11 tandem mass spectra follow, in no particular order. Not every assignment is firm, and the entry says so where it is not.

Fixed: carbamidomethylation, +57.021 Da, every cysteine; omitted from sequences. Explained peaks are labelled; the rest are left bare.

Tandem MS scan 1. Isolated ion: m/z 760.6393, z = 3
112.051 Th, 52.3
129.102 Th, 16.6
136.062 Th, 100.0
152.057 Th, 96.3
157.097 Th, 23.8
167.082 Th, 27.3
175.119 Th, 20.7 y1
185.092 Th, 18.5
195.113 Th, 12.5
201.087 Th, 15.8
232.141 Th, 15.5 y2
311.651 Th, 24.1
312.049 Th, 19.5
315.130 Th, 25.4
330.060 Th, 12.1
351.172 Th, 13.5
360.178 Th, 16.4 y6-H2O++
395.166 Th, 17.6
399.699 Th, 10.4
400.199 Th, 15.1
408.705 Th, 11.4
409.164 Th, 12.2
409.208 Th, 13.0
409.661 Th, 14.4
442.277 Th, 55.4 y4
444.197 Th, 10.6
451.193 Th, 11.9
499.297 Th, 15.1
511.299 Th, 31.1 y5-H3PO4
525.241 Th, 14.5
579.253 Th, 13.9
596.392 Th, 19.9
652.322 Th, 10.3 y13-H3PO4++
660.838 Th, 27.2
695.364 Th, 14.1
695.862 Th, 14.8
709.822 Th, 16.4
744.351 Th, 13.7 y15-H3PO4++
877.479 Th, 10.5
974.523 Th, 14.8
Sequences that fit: {"AGPSS(ph)SGAPSPTNGGS(ph)AKS(ph)PLGR": "10%", "AGPS(ph)SSGAPSPTNGGS(ph)AKS(ph)PLGR": "10%", "AGPSSS(ph)GAPSPTNGGS(ph)AKS(ph)PLGR": "10%", "AGPSS(ph)SGAPS(ph)PTNGGSAKS(ph)PLGR": "10%"}
Precursor neutral mass: 2278.896 Da

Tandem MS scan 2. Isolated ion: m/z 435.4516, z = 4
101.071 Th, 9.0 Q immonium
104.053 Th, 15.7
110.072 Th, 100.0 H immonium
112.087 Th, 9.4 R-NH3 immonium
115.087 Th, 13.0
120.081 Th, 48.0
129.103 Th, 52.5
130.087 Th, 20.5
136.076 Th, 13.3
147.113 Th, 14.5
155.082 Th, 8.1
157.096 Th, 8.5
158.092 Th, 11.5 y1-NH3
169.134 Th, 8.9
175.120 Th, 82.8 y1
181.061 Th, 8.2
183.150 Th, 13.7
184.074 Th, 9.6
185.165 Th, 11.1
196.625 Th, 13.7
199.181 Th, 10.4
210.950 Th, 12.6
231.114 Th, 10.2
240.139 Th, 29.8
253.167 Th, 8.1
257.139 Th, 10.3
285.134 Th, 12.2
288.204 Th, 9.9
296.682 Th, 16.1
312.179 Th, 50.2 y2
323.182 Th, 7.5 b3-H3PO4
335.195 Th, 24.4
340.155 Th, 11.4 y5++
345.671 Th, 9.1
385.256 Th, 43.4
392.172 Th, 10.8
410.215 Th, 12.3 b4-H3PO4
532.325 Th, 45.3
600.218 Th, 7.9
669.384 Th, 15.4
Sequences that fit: {"S(ph)PRSPIQAAAHDDHR selected as M+1": "40%", "SPRS(ph)PIQAAAHDDHR selected as M+1": "15%"}
Precursor neutral mass: 1737.777 Da (M+1 peak)

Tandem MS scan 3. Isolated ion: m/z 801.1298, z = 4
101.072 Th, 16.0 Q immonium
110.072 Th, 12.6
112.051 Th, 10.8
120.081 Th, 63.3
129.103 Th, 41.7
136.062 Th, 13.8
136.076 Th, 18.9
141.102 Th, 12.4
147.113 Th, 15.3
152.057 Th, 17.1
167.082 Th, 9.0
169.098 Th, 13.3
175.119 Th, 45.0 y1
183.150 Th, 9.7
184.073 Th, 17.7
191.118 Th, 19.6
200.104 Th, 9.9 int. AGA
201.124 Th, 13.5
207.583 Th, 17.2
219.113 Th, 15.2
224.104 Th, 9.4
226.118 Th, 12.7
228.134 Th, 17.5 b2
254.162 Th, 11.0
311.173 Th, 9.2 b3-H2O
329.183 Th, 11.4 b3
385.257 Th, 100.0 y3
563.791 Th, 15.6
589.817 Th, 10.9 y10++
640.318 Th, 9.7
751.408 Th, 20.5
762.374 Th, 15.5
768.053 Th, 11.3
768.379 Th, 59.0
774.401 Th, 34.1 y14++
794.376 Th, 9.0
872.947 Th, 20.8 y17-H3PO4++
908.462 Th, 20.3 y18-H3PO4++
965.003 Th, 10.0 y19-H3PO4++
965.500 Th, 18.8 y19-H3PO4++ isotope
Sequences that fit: {"INTMVDSDAQVLAGAS(ph)PGNTPVNDRPDPLR selected as M+1": "85%", "INTMVDSDAQ(deam)VLAGAS(ph)PGNTPVNDRPDPLR": "5%"}
Modifications: phosphorylation on S16 | Bond coverage: 6 of 29 | Precursor neutral mass: 3200.490 Da (M+1 peak)

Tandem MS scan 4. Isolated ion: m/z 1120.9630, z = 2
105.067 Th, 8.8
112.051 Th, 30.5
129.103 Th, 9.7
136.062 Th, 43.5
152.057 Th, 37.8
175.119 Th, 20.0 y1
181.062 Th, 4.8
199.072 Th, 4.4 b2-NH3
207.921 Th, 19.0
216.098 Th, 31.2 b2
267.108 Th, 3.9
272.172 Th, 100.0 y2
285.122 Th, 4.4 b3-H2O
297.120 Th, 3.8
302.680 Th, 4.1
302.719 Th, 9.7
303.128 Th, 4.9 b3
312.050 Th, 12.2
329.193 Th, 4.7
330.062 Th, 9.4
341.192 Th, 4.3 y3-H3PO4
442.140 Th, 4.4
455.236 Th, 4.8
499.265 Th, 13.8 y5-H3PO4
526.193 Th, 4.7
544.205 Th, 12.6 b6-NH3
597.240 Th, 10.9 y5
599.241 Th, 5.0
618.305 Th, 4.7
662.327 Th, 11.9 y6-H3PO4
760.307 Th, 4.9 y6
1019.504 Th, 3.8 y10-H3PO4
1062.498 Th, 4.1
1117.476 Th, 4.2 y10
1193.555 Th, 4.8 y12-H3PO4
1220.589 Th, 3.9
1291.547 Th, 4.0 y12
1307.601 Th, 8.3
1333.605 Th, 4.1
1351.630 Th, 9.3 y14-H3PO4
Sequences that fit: {"SQSSNGMVSASSSAAQYGTS(ph)PR selected as M+1": "85%"}
Modifications: phosphorylation on S20 | Bond coverage: 8 of 21 | Precursor neutral mass: 2239.911 Da (M+1 peak)

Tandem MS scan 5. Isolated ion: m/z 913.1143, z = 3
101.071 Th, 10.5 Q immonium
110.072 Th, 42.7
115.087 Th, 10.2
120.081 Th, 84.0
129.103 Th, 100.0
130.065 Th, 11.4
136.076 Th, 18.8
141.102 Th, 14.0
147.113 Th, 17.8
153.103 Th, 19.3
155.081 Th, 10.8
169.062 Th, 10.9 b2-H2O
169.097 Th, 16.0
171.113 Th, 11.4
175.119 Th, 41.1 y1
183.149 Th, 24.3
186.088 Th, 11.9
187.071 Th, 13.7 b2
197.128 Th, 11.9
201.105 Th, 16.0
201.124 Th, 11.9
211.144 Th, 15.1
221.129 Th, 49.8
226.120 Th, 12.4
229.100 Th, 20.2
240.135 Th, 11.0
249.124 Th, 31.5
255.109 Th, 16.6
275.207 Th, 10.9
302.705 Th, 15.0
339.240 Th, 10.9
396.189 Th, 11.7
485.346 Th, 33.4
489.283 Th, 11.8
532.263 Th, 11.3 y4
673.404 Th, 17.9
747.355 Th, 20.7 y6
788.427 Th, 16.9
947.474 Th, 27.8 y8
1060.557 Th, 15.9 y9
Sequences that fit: {"GEIS(ph)PSKKGDADAVAGLLSLSQGNWR selected as M+1": "50%", "GEISPS(ph)KKGDADAVAGLLSLSQGNWR selected as M+1": "5%"}
Precursor neutral mass: 2736.321 Da (M+1 peak)

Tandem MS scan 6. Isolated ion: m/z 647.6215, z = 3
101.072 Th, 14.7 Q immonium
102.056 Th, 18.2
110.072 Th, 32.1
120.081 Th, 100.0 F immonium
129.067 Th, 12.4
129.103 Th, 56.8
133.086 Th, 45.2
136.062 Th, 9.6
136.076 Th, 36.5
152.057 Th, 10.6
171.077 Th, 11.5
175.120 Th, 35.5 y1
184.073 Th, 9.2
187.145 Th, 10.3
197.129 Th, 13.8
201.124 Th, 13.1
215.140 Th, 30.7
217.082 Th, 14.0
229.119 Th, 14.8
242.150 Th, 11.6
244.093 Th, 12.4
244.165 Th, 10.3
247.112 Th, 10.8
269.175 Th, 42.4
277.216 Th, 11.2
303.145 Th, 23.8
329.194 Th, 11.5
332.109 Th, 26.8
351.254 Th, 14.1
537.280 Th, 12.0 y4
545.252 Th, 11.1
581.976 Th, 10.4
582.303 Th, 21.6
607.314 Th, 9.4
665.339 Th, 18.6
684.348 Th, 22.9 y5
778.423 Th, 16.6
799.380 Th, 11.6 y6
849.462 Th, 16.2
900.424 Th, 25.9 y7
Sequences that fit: {"S(ph)RQSSNTSLTDFNTFR": "90%"}
Modifications: phosphorylation on S1 | Bond coverage: 5 of 15 | Precursor neutral mass: 1939.843 Da

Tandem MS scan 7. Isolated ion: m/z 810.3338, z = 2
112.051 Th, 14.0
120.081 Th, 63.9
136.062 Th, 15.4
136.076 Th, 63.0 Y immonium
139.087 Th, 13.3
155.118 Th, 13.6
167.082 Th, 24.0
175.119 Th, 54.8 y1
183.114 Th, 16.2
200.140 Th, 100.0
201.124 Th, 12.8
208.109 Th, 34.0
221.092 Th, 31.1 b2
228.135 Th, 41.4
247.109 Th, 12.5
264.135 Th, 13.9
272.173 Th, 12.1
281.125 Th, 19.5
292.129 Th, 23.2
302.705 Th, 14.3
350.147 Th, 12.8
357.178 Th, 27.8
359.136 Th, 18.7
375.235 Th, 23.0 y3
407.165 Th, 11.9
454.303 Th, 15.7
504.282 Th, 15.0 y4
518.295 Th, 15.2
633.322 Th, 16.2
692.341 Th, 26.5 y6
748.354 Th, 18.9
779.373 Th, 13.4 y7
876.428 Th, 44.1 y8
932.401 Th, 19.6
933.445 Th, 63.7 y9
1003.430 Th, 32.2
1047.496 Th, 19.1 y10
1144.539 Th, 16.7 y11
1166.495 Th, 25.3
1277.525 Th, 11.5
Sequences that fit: {"YGSS(ph)PNGPSGMESLR selected as M+1": "75%", "YGS(ph)SPNGPSGMESLR selected as M+1": "20%"}
Precursor neutral mass: 1618.653 Da (M+1 peak)

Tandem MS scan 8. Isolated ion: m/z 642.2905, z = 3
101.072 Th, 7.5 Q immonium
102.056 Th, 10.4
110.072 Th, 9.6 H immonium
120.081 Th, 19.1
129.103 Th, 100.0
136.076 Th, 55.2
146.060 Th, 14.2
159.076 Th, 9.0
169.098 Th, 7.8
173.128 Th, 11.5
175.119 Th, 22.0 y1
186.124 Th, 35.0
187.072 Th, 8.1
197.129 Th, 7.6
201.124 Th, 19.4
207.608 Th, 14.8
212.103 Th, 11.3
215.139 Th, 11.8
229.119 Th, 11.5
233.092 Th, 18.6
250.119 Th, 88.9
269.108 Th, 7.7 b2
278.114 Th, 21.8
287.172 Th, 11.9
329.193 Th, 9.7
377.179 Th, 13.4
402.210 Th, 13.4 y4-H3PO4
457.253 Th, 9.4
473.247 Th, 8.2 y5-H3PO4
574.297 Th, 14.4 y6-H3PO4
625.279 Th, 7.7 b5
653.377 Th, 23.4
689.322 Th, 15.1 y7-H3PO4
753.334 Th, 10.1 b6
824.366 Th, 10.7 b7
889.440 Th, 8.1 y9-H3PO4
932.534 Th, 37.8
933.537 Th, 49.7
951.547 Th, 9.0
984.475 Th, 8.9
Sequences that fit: {"MHQDIQALSLDTAASS(ph)R selected as M+1": "45%", "MHQDIQALSLDTAAS(ph)SR selected as M+1": "40%"}
Precursor neutral mass: 1923.850 Da (M+1 peak)

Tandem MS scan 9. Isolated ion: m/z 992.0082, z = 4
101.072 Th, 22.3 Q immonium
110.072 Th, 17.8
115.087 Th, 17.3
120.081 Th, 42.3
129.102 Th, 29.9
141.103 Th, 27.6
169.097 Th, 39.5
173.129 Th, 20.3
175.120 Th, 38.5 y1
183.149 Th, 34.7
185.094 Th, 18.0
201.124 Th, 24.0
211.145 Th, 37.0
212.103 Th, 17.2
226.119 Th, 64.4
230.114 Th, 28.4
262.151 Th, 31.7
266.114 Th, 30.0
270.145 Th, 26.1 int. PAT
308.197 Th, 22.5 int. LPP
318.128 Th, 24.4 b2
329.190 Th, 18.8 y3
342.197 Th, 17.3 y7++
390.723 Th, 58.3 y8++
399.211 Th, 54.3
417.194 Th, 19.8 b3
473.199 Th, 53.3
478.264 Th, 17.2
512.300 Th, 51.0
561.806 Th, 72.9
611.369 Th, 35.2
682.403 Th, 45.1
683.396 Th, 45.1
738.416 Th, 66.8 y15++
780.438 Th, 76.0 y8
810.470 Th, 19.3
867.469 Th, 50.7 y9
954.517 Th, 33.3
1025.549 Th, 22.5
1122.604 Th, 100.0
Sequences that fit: {"MWVVESAS(ph)PSPSAPATPLLQASSLPPLSTLSPPVASPGR selected as M+2": "30%", "MWVVESASPS(ph)PSAPATPLLQASSLPPLSTLSPPVASPGR selected as M+2": "15%", "MWVVES(ph)ASPSPSAPATPLLQASSLPPLSTLSPPVASPGR selected as M+2": "5%"}
Precursor neutral mass: 3964.004 Da (M+2 peak)

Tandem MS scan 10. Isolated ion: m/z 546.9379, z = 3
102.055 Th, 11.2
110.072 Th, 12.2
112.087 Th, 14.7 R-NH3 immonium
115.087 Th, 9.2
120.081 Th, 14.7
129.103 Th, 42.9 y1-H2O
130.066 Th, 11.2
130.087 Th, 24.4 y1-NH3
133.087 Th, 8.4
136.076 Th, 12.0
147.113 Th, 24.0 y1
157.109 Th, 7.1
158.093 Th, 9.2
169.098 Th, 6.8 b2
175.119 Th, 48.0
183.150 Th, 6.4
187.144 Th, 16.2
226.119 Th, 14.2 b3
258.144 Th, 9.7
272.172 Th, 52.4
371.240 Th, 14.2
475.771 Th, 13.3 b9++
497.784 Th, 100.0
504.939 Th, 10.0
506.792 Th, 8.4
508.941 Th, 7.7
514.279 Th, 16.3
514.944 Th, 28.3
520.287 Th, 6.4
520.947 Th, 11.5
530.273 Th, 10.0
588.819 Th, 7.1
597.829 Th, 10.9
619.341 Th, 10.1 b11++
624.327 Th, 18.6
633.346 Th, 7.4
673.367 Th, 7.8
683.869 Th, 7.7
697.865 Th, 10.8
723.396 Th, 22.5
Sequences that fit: {"APGIDRPRSMRSS(ph)K selected as M+1": "30%", "APGIDRPRSMRS(ph)SK selected as M+1": "25%", "APGIDRPRS(ph)MRSSK selected as M+1": "15%"}
Precursor neutral mass: 1637.792 Da (M+1 peak)

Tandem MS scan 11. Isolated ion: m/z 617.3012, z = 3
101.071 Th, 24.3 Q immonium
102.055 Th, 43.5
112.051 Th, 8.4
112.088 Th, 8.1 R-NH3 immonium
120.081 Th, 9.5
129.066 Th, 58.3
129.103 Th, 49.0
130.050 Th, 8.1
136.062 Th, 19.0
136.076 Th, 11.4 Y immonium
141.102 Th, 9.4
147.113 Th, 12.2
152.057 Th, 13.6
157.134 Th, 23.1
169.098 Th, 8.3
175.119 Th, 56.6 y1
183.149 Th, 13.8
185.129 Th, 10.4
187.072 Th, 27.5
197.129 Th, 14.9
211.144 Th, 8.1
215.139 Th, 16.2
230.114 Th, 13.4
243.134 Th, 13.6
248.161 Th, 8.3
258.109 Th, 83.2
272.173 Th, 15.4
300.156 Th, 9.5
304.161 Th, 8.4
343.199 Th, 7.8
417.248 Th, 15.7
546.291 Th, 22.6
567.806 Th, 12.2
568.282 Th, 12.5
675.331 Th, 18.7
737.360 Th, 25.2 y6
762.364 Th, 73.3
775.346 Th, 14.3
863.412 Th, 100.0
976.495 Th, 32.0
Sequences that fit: {"TS(ph)PTPLPPIQPSSYQR selected as M+1": "15%", "TSPT(ph)PLPPIQPSSYQR selected as M+1": "15%", "TGRAGREGGVAVT(ph)FYTK": "10%"}
Precursor neutral mass: 1848.882 Da (M+1 peak)

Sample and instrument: Sample organism: Neurospora crassa. The enzyme used for digestion was trypsin. Instrument used: Q Exactive.